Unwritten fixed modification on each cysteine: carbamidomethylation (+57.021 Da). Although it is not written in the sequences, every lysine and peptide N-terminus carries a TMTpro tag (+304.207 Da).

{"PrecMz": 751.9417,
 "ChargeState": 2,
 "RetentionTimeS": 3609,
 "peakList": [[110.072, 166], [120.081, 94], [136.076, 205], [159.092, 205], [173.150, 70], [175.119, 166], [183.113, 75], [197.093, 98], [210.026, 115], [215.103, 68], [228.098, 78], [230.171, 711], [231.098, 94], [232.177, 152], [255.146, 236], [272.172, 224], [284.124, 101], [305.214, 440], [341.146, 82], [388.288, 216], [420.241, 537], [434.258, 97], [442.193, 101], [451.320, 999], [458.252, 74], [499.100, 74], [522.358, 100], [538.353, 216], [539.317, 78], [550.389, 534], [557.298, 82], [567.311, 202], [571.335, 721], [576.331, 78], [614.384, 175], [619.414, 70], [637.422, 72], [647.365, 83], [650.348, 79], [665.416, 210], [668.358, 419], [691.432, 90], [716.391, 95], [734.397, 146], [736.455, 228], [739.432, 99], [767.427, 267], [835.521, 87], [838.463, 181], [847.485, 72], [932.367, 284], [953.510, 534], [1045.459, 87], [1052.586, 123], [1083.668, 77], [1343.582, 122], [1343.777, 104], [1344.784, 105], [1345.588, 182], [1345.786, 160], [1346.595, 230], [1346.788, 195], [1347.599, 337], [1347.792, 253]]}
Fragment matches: 451.320 -> y(1) +K, 550.389 -> y(2) +V, 665.416 -> y(3) +D, 736.455 -> y(4) +A, 835.521 -> y(5) +V, 420.241 -> b(1) +D, 567.311 -> b(2) +F, 668.358 -> b(3) +T, 767.427 -> b(4) +V, 838.463 -> b(5) +A, 650.348 -> b(3)-H2O, 539.317 -> a(2), 739.432 -> a(4), 120.081 -> Imm-F, 305.214 -> cleaved tag
Candidates: {"DFTVADVK": "99%"}
Modified residues: only the fixed ones
Chemical formula: C56[13C]14H113N11[15N]4O20
Theoretical neutral mass: 1501.8637 Da
Explained intensity: 35%
Residues whose order the peaks leave open: none

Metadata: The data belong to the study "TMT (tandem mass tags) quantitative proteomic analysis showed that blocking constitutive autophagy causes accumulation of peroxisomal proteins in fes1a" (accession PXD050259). The sample comes from Arabidopsis thaliana. Nine-day-old seedlings were lysed in SDT buffer, digested with trypsin by FASP, and 100 µg peptides per sample were TMT-labelled. The pooled peptides were fractionated and analysed by LC-MS/MS on a Q Exactive HF. Experimental condition: material: seedlings; medium: MS solid medium. Proteins were subjected to digestion with trypsin. Fragmentation: HCD; instrument: Q Exactive HF.